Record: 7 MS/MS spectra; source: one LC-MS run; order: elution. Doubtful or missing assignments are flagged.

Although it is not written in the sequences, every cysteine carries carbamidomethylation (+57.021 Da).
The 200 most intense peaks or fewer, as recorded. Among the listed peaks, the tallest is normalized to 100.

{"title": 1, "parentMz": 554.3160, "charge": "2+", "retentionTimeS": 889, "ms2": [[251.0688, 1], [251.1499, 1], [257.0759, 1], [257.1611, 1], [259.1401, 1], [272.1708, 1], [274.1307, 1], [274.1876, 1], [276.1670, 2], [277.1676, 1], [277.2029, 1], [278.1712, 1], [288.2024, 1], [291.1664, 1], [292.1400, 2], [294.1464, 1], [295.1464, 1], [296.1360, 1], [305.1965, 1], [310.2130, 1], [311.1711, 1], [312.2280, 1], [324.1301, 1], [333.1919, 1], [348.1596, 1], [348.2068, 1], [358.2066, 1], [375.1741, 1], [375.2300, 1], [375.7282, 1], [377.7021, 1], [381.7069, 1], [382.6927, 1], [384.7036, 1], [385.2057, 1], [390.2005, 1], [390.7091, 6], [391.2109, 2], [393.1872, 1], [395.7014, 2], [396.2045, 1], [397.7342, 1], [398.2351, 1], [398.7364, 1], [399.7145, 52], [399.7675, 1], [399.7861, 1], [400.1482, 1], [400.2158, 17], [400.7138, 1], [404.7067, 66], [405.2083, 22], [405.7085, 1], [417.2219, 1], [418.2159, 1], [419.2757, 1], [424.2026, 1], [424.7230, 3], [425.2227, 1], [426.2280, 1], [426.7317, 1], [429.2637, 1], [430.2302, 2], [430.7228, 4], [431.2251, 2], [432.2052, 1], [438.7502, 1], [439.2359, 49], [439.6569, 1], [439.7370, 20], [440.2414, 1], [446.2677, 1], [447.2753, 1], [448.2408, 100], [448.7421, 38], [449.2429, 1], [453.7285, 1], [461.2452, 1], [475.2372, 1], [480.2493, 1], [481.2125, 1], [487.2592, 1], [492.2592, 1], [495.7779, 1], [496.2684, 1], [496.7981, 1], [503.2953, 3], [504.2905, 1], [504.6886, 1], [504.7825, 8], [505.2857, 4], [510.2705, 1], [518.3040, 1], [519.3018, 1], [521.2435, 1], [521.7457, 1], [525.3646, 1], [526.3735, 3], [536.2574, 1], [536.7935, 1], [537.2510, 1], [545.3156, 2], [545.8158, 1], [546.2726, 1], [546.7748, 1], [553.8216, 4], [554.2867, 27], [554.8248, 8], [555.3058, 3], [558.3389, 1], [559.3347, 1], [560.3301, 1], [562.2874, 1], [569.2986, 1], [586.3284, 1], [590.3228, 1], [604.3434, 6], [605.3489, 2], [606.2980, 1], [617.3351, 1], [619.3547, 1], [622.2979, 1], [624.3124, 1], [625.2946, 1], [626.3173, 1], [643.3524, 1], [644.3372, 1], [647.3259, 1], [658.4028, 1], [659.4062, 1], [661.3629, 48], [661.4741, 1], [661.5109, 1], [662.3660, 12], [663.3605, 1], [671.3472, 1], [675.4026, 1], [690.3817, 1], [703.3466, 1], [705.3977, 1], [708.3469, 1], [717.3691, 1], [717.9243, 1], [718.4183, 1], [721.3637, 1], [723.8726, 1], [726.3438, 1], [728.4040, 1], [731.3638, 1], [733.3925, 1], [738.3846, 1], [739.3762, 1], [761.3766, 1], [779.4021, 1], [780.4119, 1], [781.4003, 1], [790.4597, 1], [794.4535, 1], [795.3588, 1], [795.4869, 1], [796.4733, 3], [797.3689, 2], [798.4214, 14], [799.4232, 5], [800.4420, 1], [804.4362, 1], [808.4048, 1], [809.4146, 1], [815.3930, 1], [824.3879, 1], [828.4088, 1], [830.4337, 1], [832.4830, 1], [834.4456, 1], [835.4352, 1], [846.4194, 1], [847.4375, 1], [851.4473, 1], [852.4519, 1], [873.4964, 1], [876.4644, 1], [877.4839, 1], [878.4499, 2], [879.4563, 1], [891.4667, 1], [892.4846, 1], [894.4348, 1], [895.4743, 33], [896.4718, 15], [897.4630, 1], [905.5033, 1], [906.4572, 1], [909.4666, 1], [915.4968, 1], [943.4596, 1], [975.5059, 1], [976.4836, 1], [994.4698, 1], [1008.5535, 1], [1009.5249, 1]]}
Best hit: VLPHGTGATVR - confident, 99%
PTMs: none; Cleavage: one end was not made by the enzyme; Residues the ladder does not order: V10-R11
Annotated peaks: [(274.1876, "y2"), (446.2677, "y4"), (503.2953, "y5"), (604.3434, "y6"), (661.3629, "y7"), (798.4214, "y8"), (399.7145, "y8++"), (895.4743, "y9"), (448.2408, "y9++"), (1008.5535, "y10"), (504.7825, "y10++"), (310.2130, "b3"), (447.2753, "b4"), (504.2905, "b5"), (733.3925, "b8"), (834.4456, "b9"), (257.1611, "y2-NH3"), (358.2066, "y3-NH3"), (586.3284, "y6-H2O"), (643.3524, "y7-H2O"), (644.3372, "y7-NH3"), (781.4003, "y8-NH3"), (390.7091, "y8-H2O++"), (878.4499, "y9-NH3"), (439.2359, "y9-H2O++"), (495.7779, "y10-H2O++"), (496.2684, "y10-NH3++"), (429.2637, "b4-H2O"), (915.4968, "b10-H2O"), (419.2757, "a4"), (545.3156, "precursor-H2O++"), (292.1400, "int(PHG)"), (296.1360, "int(HGT)"), (393.1872, "int(PHGT)"), (521.2435, "int(PHGTGA)"), (391.2109, "y8-H2O++ isotope"), (439.7370, "y9-H2O++ isotope"), (440.2414, "y9-H2O++ 2nd isotope"), (448.7421, "y9++ isotope"), (449.2429, "y9++ 2nd isotope"), (505.2857, "y10++ isotope"), (545.8158, "precursor-H2O++ isotope"), (605.3489, "y6 isotope"), (662.3660, "y7 isotope"), (799.4232, "y8 isotope"), (879.4563, "y9-NH3 isotope"), (896.4718, "y9 isotope")]

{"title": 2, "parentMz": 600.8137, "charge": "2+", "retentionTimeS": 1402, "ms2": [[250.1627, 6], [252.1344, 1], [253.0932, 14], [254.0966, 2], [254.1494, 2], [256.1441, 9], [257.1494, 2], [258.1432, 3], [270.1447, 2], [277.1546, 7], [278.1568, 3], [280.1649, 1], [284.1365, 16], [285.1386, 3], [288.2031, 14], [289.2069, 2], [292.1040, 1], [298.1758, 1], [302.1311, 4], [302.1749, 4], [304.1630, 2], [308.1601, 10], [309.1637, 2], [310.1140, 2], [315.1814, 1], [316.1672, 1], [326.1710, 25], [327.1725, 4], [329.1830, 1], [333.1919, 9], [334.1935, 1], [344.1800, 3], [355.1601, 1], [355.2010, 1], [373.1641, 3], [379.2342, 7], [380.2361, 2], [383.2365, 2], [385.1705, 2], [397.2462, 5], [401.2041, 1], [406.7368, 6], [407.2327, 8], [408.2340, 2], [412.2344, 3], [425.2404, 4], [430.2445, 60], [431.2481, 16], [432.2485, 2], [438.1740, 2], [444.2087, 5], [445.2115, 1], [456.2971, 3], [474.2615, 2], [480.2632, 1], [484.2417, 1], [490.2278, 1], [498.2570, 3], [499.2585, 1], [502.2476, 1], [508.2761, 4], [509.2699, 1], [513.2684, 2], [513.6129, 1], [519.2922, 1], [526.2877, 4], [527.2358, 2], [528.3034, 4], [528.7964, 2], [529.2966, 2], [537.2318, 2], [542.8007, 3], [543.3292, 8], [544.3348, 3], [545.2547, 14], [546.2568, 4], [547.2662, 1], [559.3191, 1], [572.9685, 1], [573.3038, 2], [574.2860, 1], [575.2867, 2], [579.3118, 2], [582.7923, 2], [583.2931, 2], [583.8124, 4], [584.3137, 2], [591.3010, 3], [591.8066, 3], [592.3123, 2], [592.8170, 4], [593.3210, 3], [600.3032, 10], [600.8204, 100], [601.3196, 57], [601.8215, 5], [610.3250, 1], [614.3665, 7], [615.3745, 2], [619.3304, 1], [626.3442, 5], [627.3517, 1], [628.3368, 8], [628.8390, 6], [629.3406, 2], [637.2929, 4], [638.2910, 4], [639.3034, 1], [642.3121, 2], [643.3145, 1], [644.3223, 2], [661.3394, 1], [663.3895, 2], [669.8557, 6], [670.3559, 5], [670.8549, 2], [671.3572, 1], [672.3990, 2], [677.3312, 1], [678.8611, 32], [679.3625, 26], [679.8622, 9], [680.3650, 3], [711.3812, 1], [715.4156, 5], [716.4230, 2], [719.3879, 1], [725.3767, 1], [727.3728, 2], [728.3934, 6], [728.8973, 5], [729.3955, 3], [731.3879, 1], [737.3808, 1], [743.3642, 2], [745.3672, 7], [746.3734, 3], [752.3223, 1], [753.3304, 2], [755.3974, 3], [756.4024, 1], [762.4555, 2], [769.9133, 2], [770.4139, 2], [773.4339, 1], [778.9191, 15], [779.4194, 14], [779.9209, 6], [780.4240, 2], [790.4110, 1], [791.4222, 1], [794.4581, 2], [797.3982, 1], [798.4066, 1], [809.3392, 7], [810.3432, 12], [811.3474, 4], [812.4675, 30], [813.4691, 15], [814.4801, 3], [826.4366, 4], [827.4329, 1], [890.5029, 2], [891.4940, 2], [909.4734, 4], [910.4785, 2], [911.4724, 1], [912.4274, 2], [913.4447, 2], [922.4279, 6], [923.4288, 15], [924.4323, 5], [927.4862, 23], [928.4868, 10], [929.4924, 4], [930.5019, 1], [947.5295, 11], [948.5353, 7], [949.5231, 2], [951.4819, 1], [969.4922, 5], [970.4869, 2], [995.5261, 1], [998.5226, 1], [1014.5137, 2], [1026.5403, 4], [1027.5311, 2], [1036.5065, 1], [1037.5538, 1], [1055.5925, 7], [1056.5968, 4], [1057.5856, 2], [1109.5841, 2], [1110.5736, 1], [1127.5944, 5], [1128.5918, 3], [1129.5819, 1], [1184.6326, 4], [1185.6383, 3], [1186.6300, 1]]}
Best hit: DHGGAVFIDLR selected as M+1 - tentative, 45% or anything else - tentative, 55%
Annotated peaks: [(288.2031, "y2"), (663.3895, "y5"), (762.4555, "y6"), (890.5029, "y8"), (947.5295, "y9"), (474.2615, "y9++"), (542.8007, "y10++"), (253.0932, "b2"), (310.1140, "b3"), (438.1740, "b5"), (537.2318, "b6"), (797.3982, "b8"), (912.4274, "b9"), (292.1040, "b3-H2O"), (591.3010, "precursor-H2O++"), (591.8066, "precursor-NH3++"), (254.0966, "b2 isotope"), (289.2069, "y2 isotope"), (592.3123, "precursor-NH3++ isotope"), (798.4066, "b8 isotope"), (948.5353, "y9 isotope")]

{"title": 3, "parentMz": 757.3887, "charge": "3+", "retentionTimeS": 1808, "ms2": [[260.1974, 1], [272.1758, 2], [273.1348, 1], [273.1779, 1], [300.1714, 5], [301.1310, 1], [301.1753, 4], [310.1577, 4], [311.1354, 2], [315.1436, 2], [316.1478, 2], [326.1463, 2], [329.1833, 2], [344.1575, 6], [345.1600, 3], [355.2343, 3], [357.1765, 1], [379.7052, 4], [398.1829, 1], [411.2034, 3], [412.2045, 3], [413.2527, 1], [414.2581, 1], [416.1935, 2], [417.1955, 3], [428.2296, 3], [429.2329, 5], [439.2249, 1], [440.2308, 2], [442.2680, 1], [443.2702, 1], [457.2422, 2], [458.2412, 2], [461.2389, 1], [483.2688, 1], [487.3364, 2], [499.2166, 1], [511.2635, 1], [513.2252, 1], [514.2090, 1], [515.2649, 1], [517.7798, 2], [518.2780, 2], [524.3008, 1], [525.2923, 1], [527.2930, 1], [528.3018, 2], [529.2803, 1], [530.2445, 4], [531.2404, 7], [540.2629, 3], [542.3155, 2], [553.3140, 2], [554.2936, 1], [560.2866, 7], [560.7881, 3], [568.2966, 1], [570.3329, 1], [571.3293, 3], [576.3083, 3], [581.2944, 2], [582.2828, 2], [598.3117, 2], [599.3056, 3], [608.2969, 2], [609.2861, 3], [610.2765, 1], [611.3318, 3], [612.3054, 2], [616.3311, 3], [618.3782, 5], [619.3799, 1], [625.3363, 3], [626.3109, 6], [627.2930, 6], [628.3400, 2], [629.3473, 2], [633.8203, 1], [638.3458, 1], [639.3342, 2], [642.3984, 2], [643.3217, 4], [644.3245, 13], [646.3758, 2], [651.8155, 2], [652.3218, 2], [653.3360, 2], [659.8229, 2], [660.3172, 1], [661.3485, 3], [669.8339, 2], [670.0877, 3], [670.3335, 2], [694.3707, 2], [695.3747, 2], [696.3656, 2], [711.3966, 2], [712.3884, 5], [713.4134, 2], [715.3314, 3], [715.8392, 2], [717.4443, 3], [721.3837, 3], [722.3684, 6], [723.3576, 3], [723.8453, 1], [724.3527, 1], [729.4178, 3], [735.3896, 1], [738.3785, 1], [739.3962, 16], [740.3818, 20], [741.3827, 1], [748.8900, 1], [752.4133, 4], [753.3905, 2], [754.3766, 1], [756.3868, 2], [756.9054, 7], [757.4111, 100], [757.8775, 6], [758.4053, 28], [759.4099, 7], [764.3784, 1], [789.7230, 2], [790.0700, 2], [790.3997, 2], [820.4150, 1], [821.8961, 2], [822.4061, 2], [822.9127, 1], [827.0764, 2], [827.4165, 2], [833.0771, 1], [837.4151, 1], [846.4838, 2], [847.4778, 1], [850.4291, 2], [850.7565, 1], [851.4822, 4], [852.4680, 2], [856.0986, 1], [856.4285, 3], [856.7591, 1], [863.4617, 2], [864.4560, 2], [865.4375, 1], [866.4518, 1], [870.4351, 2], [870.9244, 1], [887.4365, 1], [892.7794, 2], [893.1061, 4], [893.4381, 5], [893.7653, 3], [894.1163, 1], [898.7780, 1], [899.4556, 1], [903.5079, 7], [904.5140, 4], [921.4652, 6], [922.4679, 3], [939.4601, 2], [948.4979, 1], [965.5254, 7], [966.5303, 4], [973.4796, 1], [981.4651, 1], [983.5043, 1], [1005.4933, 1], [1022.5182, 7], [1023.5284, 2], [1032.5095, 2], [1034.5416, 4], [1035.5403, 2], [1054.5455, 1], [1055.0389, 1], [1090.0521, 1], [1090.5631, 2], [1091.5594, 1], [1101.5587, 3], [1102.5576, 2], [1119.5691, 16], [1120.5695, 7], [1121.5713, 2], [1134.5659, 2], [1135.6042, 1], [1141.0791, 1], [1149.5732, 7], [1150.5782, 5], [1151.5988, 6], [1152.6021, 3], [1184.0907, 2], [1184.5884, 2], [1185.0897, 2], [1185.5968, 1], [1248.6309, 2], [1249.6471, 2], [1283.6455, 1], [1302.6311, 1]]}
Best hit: VLGQK(bio)VNWPTYPSGQELK - doubtful, 35% or anything else - leaning, 65%
Annotated peaks: [(260.1974, "y2"), (661.3485, "y6"), (379.7052, "y7++"), (921.4652, "y8"), (461.2389, "y8++"), (1022.5182, "y9"), (1119.5691, "y10"), (560.2866, "y10++"), (653.3360, "y11++"), (752.4133, "b5"), (851.4822, "b6"), (965.5254, "b7"), (483.2688, "b7++"), (1151.5988, "b8"), (576.3083, "b8++"), (644.3245, "y6-NH3"), (740.3818, "y7-H2O"), (1005.4933, "y9-NH3"), (1101.5587, "y10-H2O"), (735.3896, "b5-NH3"), (948.4979, "b7-NH3"), (1134.5659, "b8-NH3"), (398.1829, "int(NWP)"), (499.2166, "int(PSGQE)"), (540.2629, "int(GQK(bio))"), (754.3766, "int(K(bio)VNW)"), (560.7881, "y10++ isotope"), (741.3827, "y7-H2O isotope"), (922.4679, "y8 isotope"), (966.5303, "b7 isotope"), (1023.5284, "y9 isotope"), (1102.5576, "y10-H2O isotope"), (1120.5695, "y10 isotope"), (1121.5713, "y10 2nd isotope"), (1152.6021, "b8 isotope")]

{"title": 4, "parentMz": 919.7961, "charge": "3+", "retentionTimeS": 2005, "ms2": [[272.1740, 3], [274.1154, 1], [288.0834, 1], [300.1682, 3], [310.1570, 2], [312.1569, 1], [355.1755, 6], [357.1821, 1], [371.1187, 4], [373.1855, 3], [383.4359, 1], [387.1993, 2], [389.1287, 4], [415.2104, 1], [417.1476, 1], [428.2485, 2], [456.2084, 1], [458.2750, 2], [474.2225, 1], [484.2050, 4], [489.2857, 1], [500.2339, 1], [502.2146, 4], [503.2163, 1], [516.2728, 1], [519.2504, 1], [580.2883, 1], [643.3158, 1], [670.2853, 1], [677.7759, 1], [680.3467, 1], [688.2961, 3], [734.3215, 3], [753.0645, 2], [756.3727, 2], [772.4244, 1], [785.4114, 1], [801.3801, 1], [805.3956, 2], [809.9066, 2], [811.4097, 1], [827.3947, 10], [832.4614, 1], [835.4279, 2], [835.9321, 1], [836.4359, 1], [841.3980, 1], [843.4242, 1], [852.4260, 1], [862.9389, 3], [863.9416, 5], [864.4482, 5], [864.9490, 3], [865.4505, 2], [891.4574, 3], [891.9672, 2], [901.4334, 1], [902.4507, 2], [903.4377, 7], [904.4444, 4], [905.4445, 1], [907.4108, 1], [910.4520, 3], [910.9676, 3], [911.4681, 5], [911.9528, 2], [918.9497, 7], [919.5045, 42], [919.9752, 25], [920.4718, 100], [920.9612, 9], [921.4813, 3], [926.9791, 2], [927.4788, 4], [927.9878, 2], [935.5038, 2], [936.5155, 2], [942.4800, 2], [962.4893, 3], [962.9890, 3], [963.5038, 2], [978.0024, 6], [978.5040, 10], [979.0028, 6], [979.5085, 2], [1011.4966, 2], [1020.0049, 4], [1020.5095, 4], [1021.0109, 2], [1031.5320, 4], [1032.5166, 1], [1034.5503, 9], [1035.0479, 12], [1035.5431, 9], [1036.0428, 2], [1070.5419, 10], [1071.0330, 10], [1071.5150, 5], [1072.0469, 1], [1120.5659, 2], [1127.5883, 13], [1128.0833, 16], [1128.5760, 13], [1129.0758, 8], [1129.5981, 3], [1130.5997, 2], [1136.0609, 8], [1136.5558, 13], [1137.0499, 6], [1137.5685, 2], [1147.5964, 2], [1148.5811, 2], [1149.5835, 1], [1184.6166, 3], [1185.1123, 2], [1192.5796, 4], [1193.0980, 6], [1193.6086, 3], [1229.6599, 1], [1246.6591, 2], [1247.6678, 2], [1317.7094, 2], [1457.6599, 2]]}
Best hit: DGDTLWLDLGSGAHAVTDVTFRPPSK selected as M+2 - fairly confident, 90%
PTMs: none; Residues the ladder does not order: D1-D3, D8-L9, S11-H14, T17-V19, T20-R22, P23-K26
Annotated peaks: [(428.2485, "y4"), (832.4614, "y7"), (1147.5964, "y10"), (1246.6591, "y11"), (1317.7094, "y12"), (835.4279, "y16++"), (863.9416, "y17++"), (978.0024, "y19++"), (1034.5503, "y20++"), (1127.5883, "y21++"), (288.0834, "b3"), (389.1287, "b4"), (502.2146, "b5"), (688.2961, "b6"), (801.3801, "b7"), (1129.5981, "y10-H2O"), (1229.6599, "y11-NH3"), (911.4681, "y18-H2O++"), (371.1187, "b4-H2O"), (484.2050, "b5-H2O"), (670.2853, "b6-H2O"), (1011.4966, "b9-H2O"), (503.2163, "b5 isotope"), (835.9321, "y16++ isotope"), (836.4359, "y16++ 2nd isotope"), (864.4482, "y17++ isotope"), (864.9490, "y17++ 2nd isotope"), (865.4505, "y17++ 3rd isotope"), (978.5040, "y19++ isotope"), (979.0028, "y19++ 2nd isotope"), (979.5085, "y19++ 3rd isotope"), (1035.0479, "y20++ isotope"), (1035.5431, "y20++ 2nd isotope"), (1036.0428, "y20++ 3rd isotope"), (1128.0833, "y21++ isotope"), (1128.5760, "y21++ 2nd isotope"), (1129.0758, "y21++ 3rd isotope"), (1130.5997, "y10-H2O isotope"), (1247.6678, "y11 isotope")]

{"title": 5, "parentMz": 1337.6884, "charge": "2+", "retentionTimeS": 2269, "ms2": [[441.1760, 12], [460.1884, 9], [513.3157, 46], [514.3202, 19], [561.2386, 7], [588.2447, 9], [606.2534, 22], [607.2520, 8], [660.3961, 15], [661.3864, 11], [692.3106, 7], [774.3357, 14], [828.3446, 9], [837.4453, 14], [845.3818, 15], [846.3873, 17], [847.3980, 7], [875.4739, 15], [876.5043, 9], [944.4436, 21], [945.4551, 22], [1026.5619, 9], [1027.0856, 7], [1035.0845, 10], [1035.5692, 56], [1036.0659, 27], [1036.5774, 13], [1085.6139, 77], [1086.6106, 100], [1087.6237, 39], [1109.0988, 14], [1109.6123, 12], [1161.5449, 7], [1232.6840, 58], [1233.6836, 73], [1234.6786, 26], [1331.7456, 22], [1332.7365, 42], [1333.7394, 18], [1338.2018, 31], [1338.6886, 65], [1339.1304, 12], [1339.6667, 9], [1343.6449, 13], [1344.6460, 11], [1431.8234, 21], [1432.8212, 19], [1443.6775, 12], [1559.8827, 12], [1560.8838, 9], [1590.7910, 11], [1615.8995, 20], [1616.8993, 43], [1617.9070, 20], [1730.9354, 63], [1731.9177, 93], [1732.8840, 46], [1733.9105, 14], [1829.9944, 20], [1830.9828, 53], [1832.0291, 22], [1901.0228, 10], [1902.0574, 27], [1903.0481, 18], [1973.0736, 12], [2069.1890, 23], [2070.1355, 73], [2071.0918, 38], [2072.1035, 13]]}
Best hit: AGQSDFPAAVN(deam)GQVVFPLSQFPQLR - fairly confident, 85% or anything else - doubtful, 15%
PTMs: deamidation on N11; Residues the ladder does not order: A1-F6, P7-A8, G12-V14, P17-L18, S19-F21, P22-R25
Annotated peaks: [(513.3157, "y4"), (875.4739, "y7"), (1085.6139, "y9"), (1232.6840, "y10"), (1331.7456, "y11"), (1615.8995, "y14"), (1730.9354, "y15"), (1829.9944, "y16"), (1901.0228, "y17"), (606.2534, "b6"), (774.3357, "b8"), (845.3818, "b9"), (944.4436, "b10"), (1026.5619, "y19-NH3++"), (441.1760, "b5-H2O"), (588.2447, "b6-H2O"), (828.3446, "b9-NH3"), (514.3202, "y4 isotope"), (607.2520, "b6 isotope"), (945.4551, "b10 isotope"), (1086.6106, "y9 isotope"), (1233.6836, "y10 isotope"), (1234.6786, "y10 2nd isotope")]

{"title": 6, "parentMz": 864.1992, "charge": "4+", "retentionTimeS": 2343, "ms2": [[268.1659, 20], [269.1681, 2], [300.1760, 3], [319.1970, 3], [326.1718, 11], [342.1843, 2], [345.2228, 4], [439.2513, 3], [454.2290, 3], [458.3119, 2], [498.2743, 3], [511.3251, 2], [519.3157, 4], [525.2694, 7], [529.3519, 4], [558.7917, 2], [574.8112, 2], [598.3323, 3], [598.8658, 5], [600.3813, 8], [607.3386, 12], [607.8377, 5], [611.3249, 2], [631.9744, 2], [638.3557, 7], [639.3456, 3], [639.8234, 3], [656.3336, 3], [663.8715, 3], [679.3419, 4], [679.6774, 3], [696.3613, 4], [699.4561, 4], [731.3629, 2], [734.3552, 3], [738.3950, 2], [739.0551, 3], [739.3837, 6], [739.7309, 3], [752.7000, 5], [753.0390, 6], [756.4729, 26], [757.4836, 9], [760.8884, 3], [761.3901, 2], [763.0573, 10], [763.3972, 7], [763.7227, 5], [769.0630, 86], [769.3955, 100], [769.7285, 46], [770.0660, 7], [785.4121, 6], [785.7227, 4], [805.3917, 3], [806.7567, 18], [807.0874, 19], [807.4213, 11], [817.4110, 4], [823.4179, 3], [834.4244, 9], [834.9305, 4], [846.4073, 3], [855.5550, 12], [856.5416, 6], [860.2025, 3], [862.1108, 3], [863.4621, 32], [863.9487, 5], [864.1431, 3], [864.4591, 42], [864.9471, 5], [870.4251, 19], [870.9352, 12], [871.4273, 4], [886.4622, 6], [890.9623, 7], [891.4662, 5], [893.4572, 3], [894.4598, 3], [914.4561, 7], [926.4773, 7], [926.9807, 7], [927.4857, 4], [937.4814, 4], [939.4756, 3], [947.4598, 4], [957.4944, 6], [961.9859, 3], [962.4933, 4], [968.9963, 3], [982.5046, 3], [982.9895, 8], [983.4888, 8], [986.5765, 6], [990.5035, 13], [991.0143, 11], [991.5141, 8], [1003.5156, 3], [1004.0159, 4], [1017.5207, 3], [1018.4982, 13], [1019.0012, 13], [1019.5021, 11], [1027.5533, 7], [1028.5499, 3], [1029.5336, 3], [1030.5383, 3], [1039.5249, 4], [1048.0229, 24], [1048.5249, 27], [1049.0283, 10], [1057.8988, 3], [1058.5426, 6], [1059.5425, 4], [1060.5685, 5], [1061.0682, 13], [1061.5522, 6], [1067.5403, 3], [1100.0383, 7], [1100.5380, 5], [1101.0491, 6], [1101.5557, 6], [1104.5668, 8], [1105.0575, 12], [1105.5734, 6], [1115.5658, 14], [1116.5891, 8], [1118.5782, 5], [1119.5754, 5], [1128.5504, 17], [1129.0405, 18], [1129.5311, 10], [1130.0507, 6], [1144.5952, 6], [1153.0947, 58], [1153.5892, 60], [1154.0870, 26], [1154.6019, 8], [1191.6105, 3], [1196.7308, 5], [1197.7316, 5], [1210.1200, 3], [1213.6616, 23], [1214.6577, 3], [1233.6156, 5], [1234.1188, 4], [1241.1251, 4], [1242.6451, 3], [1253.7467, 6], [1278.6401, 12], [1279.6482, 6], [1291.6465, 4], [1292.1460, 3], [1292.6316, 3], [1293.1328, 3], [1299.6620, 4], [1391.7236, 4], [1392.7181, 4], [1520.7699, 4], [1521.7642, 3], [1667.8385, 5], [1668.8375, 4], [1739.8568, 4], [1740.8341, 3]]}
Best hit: IAEAHRLEHPAENVGDPGAAYGPLMVGVAALGLR selected as M+2 - fairly confident, 90%
PTMs: none; Residues the ladder does not order: I1-E3, A4-D16, P17-G18, P23-L24, G32-R34
Annotated peaks: [(345.2228, "y3"), (458.3119, "y4"), (529.3519, "y5"), (600.3813, "y6"), (699.4561, "y7"), (756.4729, "y8"), (855.5550, "y9"), (986.5765, "y10"), (1196.7308, "y12"), (598.8658, "y12++"), (1253.7467, "y13"), (785.4121, "y31++++"), (1739.8568, "b16"), (870.4251, "b16++"), (947.4598, "b18++"), (631.9744, "b18+++"), (982.9895, "b19++"), (1018.4982, "b20++"), (679.3419, "b20+++"), (1100.0383, "b21++"), (1128.5504, "b22++"), (752.7000, "b22+++"), (1233.6156, "b24++"), (1039.5249, "b9-H2O"), (268.1659, "int(GPL)"), (342.1843, "int(PLM)"), (498.2743, "int(PLMVG)"), (269.1681, "int(GPL) isotope"), (679.6774, "b20+++ isotope"), (753.0390, "b22+++ isotope"), (983.4888, "b19++ isotope"), (1019.0012, "b20++ isotope"), (1019.5021, "b20++ 2nd isotope"), (1100.5380, "b21++ isotope"), (1101.0491, "b21++ 2nd isotope"), (1101.5557, "b21++ 3rd isotope"), (1197.7316, "y12 isotope"), (1234.1188, "b24++ isotope")]

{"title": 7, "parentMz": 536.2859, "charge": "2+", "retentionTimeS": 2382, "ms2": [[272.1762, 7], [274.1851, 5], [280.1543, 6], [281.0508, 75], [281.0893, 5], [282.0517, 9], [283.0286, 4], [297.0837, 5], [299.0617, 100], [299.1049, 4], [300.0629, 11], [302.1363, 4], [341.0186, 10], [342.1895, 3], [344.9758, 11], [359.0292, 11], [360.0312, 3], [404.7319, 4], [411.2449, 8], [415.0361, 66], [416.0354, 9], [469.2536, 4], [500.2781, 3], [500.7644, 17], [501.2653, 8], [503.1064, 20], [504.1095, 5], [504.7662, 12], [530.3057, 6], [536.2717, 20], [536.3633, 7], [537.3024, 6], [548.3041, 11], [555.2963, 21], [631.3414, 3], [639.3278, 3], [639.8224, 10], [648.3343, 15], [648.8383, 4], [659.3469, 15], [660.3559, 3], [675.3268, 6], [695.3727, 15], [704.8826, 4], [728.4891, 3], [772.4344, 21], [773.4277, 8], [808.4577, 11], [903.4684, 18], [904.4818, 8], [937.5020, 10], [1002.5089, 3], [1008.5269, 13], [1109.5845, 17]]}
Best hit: APMLEAQGVR - fairly confident, 90%
PTMs: none; Cleavage: one end was not made by the enzyme; Residues the ladder does not order: A6-G8, V9-R10
Annotated peaks: [(274.1851, "y2"), (530.3057, "y5"), (659.3469, "y6"), (772.4344, "y7"), (903.4684, "y8"), (500.7644, "y9++"), (501.2653, "y9++ isotope"), (660.3559, "y6 isotope")]

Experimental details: In terms of species, the sample is from Myxococcus xanthus. The sample: material: cells; treatment: biotin 100 µM and cephalexin 35 µg/ml; time: 4 h; medium: 1% CTT liquid medium; extract: streptavidin enrichment of biotinylated proteins, on-bead tryptic digest. For digestion, trypsin was used. Instrument used: Orbitrap Exploris 480. Fragmentation used: HCD.